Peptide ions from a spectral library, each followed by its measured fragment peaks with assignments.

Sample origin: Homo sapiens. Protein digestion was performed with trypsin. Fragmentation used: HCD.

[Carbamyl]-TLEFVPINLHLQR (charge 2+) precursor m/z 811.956
101.0715 4 imm. Q
102.0555 5 imm. E
104.0532 5
120.0811 32 imm. F
129.1024 11
130.0867 4
136.0758 12
143.1180 7
145.0608 3 b1
147.1129 8
157.0973 6
157.1337 3
159.0914 7
169.1336 5 internal VP-CO
171.1129 7
173.1287 3
175.1191 11 y1
183.1491 4 internal PI-CO
185.1289 3
185.1653 3
187.1441 5
197.1285 5 internal VP
199.1805 6
201.1235 5
211.1442 3 internal PI
213.1598 3
215.1392 10 internal LE-CO
217.1341 4
219.1497 3
226.1192 3
233.1650 3
240.1344 30 b2-H2O
242.1499 6 internal LQ
243.1335 14 internal LE
249.1231 3 internal EF-CO
251.1501 3 internal LH
256.1659 7
258.1450 13 b2
277.1186 5 internal EF
288.2033 4
303.1782 3 y2
325.1873 4 internal PIN
344.1819 9
359.1935 4 a3
369.2524 4
387.1876 75 b3
390.2030 7 internal LEF
416.2616 3 y3
491.2507 4
495.7966 15 y8(2+)
507.2333 5
513.3171 3
534.2564 21 b4
545.3370 3
553.3221 6 y4
670.2955 11
769.3692 4
780.4534 7 y6
913.4131 4
973.5661 5 y8-NH3
990.5851 100 y8
1089.6552 13 y9
1143.5294 5
1236.7324 8 y10
ID confidence: near certain

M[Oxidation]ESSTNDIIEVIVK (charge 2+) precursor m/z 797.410
120.0819 5
126.5203 4
129.0528 5
129.1025 5 y1-H2O
136.0754 5
143.4590 4
147.1133 8 y1
153.2367 5
158.2020 5
185.0923 11
190.3292 6
203.7468 6
246.1824 17 y2
249.0908 34 a2
259.0756 34 b2-H2O
277.0857 100 b2
343.5863 7
359.2661 35 y3
364.1189 45 b3
406.7011 7
418.1566 7 internal STND
458.3351 12 y4
504.2241 8
505.8077 7
567.6722 10
587.3779 31 y5
618.2822 9
661.7093 7
700.4669 32 y6
729.3939 10
765.4066 14 precursor-CH4SO(2+)
766.6455 8
779.4009 12
788.4013 9 precursor-H2O(2+)
1042.6216 16 y9
1043.6176 24
1143.6566 11 y10
1171.5642 11
1194.5980 10
1230.7026 35 y11
1231.7056 46 y11+i
1317.7249 69 y12
1391.3413 11
ID confidence: near certain

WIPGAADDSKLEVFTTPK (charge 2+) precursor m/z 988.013
110.0720 5
120.0814 2 imm. F
129.1026 5 y1-H2O
136.0759 4
147.1131 3 y1
173.1289 5
175.1196 6
200.1438 2
222.7075 4
222.7231 4
226.1189 5 internal PGA
226.1548 3 y2-H2O
235.1195 7
244.1660 18 y2
251.1511 1
255.1497 5
272.1761 25 a2
297.1563 3 internal PGAA
300.1714 5 b2
303.1779 6
345.2148 3 y3
412.1821 5 internal PGAAD
416.2608 5
497.2952 3
527.2110 4 internal PGAADD
545.8235 9
573.7836 3
574.2831 4
593.3302 4 y5
644.3724 3
659.8781 5
687.8386 4
688.3369 6
688.8398 6
692.3987 3 y6
742.3394 3
743.4401 6
789.9046 2 y15(2+)
829.4254 6 y16-H2O(2+)
838.4315 100 y16(2+)
856.5262 8
894.9725 4 y17(2+)
934.5295 3 y8
984.4679 3
1083.5317 3
1090.6371 3
1112.5531 2
1137.5326 3
1138.5303 3
1141.5507 2
1143.6367 3
1149.6580 5 y10
1230.5992 3
1251.6049 1
1264.6788 3 y11
1286.1024 5
1312.6215 7
1318.7521 7
1379.7056 2 y12
1388.6726 5
1432.7015 5
1450.7108 4
1579.8125 2
1675.8591 11 y16
ID confidence: near certain

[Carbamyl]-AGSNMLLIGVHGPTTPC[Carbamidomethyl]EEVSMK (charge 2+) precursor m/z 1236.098
110.0717 17 imm. H
120.0810 14
129.1024 15 y1-H2O
130.0867 15 y1-NH3
136.0758 14
147.1130 20 y1
175.1194 15
278.1537 13 y2
331.1389 8
355.1343 11 b4-H2O
361.1839 8
365.1851 37 y3
373.1467 28 b4
461.1790 8
464.2562 19 y4
487.1592 8 b5-NH3
504.1870 100 b5
516.1743 10 internal PC[Carbamidomethyl]EE
593.2967 14 y5
600.2400 12 b6-NH3
616.3221 8
617.2712 79 b6
628.3403 39
687.3463 11 b14-H2O(2+)
713.3314 8 b7-NH3
730.3550 43 b7
736.8298 16 y13(2+)
791.4066 12
814.8737 10 y15(2+)
843.4407 13 b8
870.4359 23
871.4287 22
871.9185 8
900.4633 12 b9
927.9636 10 y17(2+)
979.4202 42 y8
1045.0594 8
1054.0487 15
1080.4590 8
1094.5593 8
1136.5912 14 b11
1179.0771 13 y22(2+)
1192.6300 11
1193.6315 21
1205.5829 8
1206.6035 11
1207.6350 9
1214.5935 61
1218.6061 12
1227.1173 10
1227.5825 36 precursor-NH3(2+)
1238.5680 11
1239.5883 9
1278.5740 27 y11
1320.6714 59
1325.6125 13
1335.5944 50 y12
1337.5735 8
1438.7087 12
1472.6542 45 y13
1492.7629 14 b15
1571.7131 8 y14
1628.7449 43 y15
1741.8232 14 y16
ID confidence: near certain